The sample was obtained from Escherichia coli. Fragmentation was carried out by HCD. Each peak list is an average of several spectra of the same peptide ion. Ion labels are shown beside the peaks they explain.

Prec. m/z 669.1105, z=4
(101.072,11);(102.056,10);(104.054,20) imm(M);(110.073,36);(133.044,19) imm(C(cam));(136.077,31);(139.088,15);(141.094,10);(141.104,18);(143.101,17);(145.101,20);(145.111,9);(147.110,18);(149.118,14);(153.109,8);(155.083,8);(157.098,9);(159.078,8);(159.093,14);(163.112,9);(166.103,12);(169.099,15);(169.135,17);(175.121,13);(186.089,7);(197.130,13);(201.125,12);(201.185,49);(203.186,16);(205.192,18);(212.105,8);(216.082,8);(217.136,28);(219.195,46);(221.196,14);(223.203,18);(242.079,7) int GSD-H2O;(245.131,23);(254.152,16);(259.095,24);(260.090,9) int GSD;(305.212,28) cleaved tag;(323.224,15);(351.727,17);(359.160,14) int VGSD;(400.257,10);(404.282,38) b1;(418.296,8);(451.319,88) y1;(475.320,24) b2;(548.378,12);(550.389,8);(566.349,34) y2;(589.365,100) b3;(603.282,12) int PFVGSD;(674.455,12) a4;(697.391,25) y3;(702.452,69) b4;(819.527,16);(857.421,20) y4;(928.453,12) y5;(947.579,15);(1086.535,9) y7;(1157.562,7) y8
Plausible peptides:
- [iTRAQ8plex]-VANLPFVGSDVLASAAC[Carbamidomethyl]MDK[iTRAQ8plex], 99%
Mods: an iTRAQ 8-plex tag on the N-terminus, carbamidomethylation on C17 and an iTRAQ 8-plex tag on K20; Calculated mass: 2672.4127 Da; Stretches of unproven order: P5-L12, S14-A15